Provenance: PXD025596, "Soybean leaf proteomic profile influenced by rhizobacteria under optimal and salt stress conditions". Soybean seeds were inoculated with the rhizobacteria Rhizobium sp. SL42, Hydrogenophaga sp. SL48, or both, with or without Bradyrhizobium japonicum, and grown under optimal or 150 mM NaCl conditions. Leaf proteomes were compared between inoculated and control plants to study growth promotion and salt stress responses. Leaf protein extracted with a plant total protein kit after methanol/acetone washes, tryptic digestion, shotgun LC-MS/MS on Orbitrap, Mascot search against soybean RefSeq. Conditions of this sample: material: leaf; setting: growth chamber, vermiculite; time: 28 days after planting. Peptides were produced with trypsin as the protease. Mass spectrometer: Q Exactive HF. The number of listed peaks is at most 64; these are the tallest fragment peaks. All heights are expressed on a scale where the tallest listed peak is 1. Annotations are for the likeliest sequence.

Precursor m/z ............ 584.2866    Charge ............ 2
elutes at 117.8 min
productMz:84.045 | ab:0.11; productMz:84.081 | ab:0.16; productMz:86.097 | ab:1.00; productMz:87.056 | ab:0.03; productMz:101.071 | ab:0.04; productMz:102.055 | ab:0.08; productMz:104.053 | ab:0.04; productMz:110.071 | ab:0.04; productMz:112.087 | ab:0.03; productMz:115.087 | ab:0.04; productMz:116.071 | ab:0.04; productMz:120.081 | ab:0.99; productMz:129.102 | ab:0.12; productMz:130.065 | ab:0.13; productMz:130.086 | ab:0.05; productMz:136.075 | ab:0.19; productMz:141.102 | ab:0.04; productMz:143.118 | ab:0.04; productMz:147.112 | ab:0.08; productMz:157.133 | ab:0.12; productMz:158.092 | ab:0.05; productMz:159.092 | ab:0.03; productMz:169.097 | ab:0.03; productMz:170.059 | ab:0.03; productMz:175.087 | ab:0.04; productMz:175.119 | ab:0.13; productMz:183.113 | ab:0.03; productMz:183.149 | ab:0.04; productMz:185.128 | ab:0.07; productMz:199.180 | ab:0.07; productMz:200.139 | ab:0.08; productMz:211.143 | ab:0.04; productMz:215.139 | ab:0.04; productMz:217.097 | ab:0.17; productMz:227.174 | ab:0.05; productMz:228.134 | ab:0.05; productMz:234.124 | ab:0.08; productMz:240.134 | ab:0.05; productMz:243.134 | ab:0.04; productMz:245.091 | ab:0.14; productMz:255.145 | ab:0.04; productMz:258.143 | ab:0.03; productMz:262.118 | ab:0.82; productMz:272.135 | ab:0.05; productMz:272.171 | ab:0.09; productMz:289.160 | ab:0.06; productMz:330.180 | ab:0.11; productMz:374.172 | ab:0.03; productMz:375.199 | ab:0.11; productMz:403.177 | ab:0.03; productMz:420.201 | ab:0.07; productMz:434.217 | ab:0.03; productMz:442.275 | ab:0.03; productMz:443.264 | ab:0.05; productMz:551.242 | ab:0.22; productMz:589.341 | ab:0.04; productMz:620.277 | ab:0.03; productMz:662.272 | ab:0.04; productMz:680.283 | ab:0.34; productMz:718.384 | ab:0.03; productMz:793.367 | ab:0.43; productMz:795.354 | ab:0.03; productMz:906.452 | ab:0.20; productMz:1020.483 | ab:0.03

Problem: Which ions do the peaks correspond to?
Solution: 84.045 -> Imm-E-H2O, 86.097 -> Imm-L/I, 87.056 -> Imm-N, 102.055 -> Imm-E, 104.053 -> Imm-M, 112.087 -> Imm-R-NH3, 120.081 -> Imm-F, 158.092 -> y1-NH3, 175.119 -> y1, 199.180 -> internal IL-CO, 200.139 -> internal NI-CO, 215.139 -> internal LE-CO, 227.174 -> internal IL, 228.134 -> internal NI, 234.124 -> a2, 243.134 -> internal LE, 245.091 -> b2-NH3, 262.118 -> b2, 272.135 -> y3-NH3, 289.160 -> y3, 374.172 -> internal LEM, 375.199 -> b3, 403.177 -> y4-NH3, 420.201 -> y4, 551.242 -> y5, 662.272 -> y6-H2O, 680.283 -> y6, 793.367 -> y7, 906.452 -> y8, 1020.483 -> y9

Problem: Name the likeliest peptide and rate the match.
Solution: FNILEMMGGR
Chance of being right: 99%
Runners-up: -

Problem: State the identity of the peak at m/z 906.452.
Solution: m/z 906.452 is labelled y8, which refers to the last 8 residues (ILEMMGGR), charge 1+.